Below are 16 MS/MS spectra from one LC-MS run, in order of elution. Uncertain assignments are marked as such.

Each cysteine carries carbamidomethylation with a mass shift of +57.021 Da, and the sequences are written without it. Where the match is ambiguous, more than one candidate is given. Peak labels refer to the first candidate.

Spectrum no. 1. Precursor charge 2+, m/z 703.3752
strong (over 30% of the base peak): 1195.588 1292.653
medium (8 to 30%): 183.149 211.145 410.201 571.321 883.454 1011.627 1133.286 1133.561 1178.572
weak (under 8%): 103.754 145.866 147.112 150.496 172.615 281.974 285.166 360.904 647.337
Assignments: 147.112: y1 +K; 571.321: y5; 883.454: y8 +PTN; 1195.588: y11 +PTN; 1292.653: y12 +P; 211.145: b2 +LP; 1178.572: y11-NH3; 183.149: a2; 410.201: int PPTN
Possible identities:
1. LPPTNPTNPQQAK 90%
Calculated mass: 1404.7361 Da
Bond coverage: 5 of 12
Residues whose order the peaks leave open: P3-N5, P6-N8, P9-A12

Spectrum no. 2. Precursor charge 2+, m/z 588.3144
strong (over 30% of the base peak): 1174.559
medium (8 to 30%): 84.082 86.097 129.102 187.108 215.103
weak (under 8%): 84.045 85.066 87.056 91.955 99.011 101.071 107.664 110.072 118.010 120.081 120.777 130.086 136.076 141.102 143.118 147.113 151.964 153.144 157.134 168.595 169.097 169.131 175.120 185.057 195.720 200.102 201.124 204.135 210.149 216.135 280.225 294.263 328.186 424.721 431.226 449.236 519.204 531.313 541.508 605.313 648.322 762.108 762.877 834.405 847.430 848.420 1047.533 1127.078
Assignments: nothing assigned
Possible identities: no peptide assigned

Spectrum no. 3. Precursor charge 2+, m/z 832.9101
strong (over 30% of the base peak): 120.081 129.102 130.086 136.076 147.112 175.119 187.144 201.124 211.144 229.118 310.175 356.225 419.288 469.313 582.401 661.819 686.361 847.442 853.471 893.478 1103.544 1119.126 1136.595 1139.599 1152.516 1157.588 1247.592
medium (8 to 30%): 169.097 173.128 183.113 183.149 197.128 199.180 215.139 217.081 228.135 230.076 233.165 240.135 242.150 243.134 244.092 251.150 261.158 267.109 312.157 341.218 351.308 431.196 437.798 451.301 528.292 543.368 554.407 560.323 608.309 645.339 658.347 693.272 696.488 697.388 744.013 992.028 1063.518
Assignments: nothing assigned
Possible identities: unassigned

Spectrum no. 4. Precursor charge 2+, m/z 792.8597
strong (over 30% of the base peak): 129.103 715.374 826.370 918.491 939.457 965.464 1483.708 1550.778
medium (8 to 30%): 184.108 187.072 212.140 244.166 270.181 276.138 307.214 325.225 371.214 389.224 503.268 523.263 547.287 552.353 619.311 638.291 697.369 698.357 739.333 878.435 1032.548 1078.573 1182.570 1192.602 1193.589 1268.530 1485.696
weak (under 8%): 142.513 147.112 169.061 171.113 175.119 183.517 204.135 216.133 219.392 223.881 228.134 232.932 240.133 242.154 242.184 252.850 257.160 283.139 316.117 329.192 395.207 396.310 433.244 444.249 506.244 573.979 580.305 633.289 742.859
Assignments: 175.119: y1 +R; 395.207: y3 +YG; 523.263: y4 +Q; 638.291: y5 +D; 739.333: y6 +T; 826.370: y7 +S; 939.457: y8 +I; 1182.570: y10 +DK; 187.072: b2 +[Acetyl]-SG; 316.117: b3 +E; 506.244: y4-NH3; 169.061: b2-H2O; 444.249: int SDKI
Possible identities:
1. [Acetyl]-SGESDKISTDQYGR 99%
Calculated mass: 1583.7063 Da
Bond coverage: 10 of 13
Residues whose order the peaks leave open: S1-G2, D5-K6, Y12-G13

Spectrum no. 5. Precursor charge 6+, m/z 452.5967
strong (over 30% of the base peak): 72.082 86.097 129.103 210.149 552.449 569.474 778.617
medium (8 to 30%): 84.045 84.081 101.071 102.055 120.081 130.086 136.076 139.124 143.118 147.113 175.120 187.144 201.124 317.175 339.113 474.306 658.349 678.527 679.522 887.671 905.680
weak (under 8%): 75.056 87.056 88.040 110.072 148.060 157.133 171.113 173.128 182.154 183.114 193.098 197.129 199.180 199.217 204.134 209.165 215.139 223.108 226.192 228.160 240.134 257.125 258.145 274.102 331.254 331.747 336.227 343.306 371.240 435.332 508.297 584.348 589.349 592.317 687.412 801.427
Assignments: nothing assigned
Possible identities: no confident match

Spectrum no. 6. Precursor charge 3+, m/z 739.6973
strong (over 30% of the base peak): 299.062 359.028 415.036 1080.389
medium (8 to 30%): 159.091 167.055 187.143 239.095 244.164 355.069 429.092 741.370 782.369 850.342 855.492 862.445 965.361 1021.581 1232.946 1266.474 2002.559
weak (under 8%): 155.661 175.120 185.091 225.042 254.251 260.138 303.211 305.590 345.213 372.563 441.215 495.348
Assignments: nothing assigned
Possible identities: unassigned

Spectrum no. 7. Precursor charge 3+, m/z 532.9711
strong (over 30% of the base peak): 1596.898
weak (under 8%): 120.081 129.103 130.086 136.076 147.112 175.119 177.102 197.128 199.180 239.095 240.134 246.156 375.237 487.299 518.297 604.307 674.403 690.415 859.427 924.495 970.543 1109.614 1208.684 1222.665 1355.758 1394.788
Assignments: 175.119: y1 +R; 375.237: y3 +VT; 604.307: y5 +ND; 970.543: y8 +PLR; 1222.665: b10; 1109.614: y9-NH3; 1208.684: y10-NH3; 1355.758: y11-NH3; 197.128: a2; 1596.898: parent; 120.081: immonium F
Possible identities:
1. [Gln->pyro-Glu]-QLFVRPLRNDVTR 75%
2. other 25%

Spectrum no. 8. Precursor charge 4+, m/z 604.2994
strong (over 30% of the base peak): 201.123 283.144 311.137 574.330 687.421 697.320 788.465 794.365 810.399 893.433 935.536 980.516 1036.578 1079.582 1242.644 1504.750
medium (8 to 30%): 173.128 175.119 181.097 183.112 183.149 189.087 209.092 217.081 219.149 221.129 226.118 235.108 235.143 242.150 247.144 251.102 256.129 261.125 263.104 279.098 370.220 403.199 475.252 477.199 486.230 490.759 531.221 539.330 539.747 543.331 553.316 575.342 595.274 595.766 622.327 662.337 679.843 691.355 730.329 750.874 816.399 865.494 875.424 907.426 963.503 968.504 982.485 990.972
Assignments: nothing assigned
Possible identities: no reliable match
Part of the spectrum fits: STNKPYTDFDYVDTYRGLQK [z=4] - 189.087: b2; 865.494: y7; 980.516: y8; 1079.582: y9; 1242.644: y10; 1504.750: y12

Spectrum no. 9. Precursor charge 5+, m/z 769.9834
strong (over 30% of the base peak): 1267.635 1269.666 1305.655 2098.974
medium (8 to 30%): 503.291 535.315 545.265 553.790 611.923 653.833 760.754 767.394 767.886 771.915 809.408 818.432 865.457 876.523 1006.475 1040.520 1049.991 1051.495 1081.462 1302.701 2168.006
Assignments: 1006.475: y16^2; 2098.974: y17 +S; 1049.991: y17^2; 535.315: b4; 1305.655: b11; 767.394: b13^2 +ID; 809.408: b14-NH3^2; 865.457: b15-H2O^2
Possible identities:
1. LRQHLLDGEQDIDTLSESLQQHQYQQQQQNPK 60%
2. other 40%

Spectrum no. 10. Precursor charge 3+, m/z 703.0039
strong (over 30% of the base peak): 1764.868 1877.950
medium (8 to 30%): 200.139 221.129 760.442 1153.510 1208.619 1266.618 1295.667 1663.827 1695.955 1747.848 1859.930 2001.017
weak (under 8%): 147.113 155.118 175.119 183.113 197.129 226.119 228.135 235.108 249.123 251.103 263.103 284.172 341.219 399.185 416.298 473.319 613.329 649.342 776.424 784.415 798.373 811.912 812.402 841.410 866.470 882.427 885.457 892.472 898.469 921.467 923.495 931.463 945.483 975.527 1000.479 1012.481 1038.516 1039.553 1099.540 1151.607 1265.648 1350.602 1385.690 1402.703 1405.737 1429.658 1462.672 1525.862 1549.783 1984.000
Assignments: 147.113: y1 +K; 885.457: y7; 1000.479: y8 +D; 1099.540: y9 +V; 1295.667: y11 +PV; 249.123: b2 +TF; 221.129: a2
Possible identities:
1. TFIDTSM[Oxidation]PVVDYFDKQGK 60%
2. other 40%

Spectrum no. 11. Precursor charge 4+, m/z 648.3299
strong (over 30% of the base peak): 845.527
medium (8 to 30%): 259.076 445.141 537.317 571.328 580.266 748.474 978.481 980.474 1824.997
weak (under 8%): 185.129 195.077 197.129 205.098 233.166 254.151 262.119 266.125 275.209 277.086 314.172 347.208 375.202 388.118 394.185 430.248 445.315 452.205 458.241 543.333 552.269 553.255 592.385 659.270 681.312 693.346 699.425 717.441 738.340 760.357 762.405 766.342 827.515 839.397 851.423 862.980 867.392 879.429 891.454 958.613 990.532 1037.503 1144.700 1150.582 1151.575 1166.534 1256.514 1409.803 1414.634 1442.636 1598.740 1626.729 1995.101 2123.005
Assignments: nothing assigned
Possible identities: none found
Part of the spectrum fits: AIEM[Oxidation]EGLTWGAHQWIPVGFGIKK [z=4] - 185.129: b2; 275.209: y2; 314.172: b3; 445.315: y4; 592.385: y5; 748.474: y7; 760.357: b7; 845.527: y8; 958.613: y9; 1409.803: y12; 1626.729: b14; 1824.997: y16; 1995.101: y18

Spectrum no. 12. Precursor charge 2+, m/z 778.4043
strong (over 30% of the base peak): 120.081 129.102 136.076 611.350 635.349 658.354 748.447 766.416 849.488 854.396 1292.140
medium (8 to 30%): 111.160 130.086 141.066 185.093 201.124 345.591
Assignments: 635.349: y5; 748.447: y6 +L; 849.488: y7 +T; 185.093: b2-H2O; 120.081: immonium F; 136.076: immonium Y
Possible identities:
1. TTEDFLTLVYTPR 85%
2. other 15%
Calculated mass: 1554.7930 Da
Bond coverage: 3 of 12
Residues whose order the peaks leave open: T1-L6, V9-R13

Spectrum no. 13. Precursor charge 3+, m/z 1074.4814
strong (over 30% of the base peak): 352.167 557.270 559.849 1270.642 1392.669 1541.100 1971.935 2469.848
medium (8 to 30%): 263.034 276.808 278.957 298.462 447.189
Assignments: 352.167: y2 +FW; 557.270: b5
Possible identities:
1. KQNADPYADLFASESTSKPTNWSEDSFW 60%
2. other 40%

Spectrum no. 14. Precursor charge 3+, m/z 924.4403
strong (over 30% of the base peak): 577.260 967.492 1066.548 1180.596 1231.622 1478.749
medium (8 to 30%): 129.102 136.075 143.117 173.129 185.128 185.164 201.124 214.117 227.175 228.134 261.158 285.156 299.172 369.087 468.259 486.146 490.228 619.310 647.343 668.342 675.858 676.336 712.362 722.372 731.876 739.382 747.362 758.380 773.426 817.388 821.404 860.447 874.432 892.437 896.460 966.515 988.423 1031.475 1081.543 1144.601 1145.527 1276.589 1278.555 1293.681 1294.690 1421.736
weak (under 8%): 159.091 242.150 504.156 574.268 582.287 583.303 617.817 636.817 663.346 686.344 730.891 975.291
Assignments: nothing assigned
Possible identities: not identified

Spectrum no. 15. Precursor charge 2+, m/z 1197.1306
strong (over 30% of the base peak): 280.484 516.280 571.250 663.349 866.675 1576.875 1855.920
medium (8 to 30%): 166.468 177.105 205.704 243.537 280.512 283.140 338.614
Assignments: 516.280: y5; 663.349: y6 +F; 1576.875: y14; 283.140: int PNA
Possible identities:
1. VSLQSNSTPVLLSFWAFPNASK 60%
2. other 40%

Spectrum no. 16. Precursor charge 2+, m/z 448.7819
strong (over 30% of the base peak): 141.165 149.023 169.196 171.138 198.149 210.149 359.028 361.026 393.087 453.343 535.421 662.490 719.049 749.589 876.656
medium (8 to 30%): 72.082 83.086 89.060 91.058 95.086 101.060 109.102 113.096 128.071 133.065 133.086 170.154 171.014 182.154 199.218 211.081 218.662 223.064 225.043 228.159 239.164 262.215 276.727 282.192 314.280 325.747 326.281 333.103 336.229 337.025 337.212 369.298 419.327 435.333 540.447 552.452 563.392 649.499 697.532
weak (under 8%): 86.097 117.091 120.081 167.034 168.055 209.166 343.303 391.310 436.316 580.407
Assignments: nothing assigned
Possible identities: unassigned

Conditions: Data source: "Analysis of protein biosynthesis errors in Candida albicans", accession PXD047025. The biological source of the sample is Candida albicans. Glass-bead lysis, then 12% SDS-PAGE with 8 gel fractions per lane and in-gel tryptic digestion. C18 nanoLC with a 92 min gradient on a Q Exactive, DDA top-10 HCD. Reinjections used exclusion lists of the most abundant peptides. Sample details: strain: T0; genotype: wild type; material: cells; medium: YPD; time: exponential phase (OD 1.0-1.5). Digestion of the proteins employed trypsin. These spectra were measured on Q Exactive.